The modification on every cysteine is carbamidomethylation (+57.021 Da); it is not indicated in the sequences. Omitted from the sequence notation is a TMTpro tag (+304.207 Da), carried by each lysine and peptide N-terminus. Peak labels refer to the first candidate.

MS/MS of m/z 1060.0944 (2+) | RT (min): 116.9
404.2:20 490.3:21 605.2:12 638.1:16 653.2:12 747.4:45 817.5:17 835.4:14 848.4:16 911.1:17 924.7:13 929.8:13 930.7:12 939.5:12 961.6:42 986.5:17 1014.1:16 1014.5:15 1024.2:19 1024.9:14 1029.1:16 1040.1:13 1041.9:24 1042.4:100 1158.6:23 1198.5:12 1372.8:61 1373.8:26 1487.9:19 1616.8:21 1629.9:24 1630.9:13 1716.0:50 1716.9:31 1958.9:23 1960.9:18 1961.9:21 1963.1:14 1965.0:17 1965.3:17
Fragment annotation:
b1: 404.2
y4: 490.3
y5: 605.2
b4: 747.4
y7: 817.5
b5: 848.4
b6: 961.6
y10: 1158.6
y12: 1372.8
y12 13C: 1373.8
y13: 1487.9
y14: 1616.8
b12: 1629.9
b12 13C: 1630.9
y15: 1716.0
y15 13C: 1716.9
Best candidate: VVEDTIVELVLDLSDR, probability 0.99
Modifications: only the fixed ones; Elemental formula: C87[13C]7H160N20[15N]2O32; Theoretical neutral mass: 2118.1745 Da; Error: -0.1 ppm; Intensity explained: 49%; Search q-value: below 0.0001; Neutral mass: 2118.174 Da; Order taken from the database: V7-L9, V10-L11, L13-R16

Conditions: Organism: Streptomyces formicae. Conditions of this sample: material: whole-cell biomass; medium: SFM agar; time: 5 days growth. Protein digestion was performed with trypsin. Recorded with CID fragmentation (instrument: Orbitrap Eclipse). Expect fragment mass errors of up to 0.5 m/z.